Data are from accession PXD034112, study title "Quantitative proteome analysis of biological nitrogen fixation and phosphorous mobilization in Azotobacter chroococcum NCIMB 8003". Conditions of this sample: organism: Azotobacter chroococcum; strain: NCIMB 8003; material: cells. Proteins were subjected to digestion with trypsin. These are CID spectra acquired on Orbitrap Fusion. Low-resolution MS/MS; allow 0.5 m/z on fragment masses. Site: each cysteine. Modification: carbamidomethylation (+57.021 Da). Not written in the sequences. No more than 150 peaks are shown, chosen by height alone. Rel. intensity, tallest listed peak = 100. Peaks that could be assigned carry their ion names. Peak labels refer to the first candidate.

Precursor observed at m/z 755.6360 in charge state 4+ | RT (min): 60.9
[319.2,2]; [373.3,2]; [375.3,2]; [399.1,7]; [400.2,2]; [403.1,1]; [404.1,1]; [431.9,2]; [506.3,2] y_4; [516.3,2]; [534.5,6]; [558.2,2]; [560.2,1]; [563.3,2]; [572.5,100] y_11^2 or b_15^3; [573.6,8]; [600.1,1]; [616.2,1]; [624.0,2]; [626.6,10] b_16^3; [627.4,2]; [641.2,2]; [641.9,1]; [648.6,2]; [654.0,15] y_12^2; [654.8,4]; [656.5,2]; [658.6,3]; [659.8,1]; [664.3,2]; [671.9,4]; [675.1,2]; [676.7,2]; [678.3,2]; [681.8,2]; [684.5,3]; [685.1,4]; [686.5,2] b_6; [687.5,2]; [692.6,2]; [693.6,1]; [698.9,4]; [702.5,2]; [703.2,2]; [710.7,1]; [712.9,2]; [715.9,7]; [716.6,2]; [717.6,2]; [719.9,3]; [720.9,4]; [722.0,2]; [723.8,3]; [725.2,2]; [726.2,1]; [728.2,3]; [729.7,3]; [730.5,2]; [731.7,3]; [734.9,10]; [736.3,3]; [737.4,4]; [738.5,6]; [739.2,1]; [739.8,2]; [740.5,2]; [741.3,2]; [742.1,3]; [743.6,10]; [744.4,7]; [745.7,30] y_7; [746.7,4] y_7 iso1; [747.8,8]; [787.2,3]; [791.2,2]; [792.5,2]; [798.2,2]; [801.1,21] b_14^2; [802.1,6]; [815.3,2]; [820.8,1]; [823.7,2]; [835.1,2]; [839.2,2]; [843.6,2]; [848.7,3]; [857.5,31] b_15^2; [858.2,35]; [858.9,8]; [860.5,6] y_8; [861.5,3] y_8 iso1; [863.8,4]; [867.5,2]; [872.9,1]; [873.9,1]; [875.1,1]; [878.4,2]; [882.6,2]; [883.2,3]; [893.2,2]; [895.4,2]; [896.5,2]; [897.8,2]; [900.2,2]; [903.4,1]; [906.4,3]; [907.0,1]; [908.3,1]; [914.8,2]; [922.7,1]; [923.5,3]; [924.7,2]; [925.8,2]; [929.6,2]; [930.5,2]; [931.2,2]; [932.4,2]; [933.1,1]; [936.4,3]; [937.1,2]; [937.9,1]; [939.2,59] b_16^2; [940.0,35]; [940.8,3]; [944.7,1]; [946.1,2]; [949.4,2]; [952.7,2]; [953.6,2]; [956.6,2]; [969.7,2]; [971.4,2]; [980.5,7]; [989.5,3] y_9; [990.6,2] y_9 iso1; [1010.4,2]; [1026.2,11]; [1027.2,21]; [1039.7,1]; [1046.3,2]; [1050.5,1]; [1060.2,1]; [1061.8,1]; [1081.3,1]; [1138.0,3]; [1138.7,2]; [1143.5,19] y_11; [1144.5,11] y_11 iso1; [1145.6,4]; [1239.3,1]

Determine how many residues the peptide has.
Number of residues: 27.

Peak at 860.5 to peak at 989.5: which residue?
The peaks are 129.0 apart, matching glutamate (E) with residue mass 129.0.

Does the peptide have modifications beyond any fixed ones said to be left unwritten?
None.

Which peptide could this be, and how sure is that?
HAHLVKVSEEDLELLYPGEDPAAMAER (confidence 99%)

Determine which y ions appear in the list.
y4, y7, y8, y9, y11 and y12.

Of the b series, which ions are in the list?
b6, b14, b15 and b16.

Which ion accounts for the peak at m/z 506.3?
mz=506.3; ion=y_4; description=the last 4 residues (MAER), charge 1+